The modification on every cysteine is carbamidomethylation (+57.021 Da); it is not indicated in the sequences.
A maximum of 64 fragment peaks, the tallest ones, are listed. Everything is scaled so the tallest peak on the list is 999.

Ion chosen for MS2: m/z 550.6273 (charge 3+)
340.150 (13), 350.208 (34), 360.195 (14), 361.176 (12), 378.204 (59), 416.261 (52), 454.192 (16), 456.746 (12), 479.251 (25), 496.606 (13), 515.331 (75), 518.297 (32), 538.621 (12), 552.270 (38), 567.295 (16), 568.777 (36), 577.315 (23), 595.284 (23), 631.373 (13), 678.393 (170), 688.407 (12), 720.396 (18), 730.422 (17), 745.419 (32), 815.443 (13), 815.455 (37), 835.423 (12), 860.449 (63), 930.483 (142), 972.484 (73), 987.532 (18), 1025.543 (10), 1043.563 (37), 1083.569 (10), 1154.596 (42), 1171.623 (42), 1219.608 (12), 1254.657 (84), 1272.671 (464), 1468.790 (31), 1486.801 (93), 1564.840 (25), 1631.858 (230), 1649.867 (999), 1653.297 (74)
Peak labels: 416.261 y4, 515.331 y5 +V, 678.393 y6 +Y, 815.455 y7 +H, 930.483 y8 +D, 1043.563 y9 +I, 1171.623 y10 +Q, 1272.671 y11 +T, 1486.801 y12 +K(hib), 378.204 b2 +YK(hib), 479.251 b3 +T, 720.396 b5 +QI, 835.423 b6 +D, 972.484 b7 +H, 1154.596 y10-17, 577.315 y10-18^2+, 1254.657 y11-18, 1468.790 y12-18, 360.195 b2-18, 361.176 b2-17, 350.208 a2, 1649.867 precursor
Candidate: YK(hib)TQIDHYVGIAR (90%)
Modifications: hydroxyisobutyrylation on K2
Chemical formula: C75H116N20O22
Monoisotopic mass: 1648.8573 Da
Precursor error: +1.7 ppm
Share of listed intensity explained: 77%
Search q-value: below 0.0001

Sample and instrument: The biological source of the sample is Mus musculus. Sample details: material: kidney. Proteins were proteolysed with trypsin. Mass spectrometer used: timsTOF Pro. Fragment peaks have been charge-reduced to 1+ wherever their charge could be determined.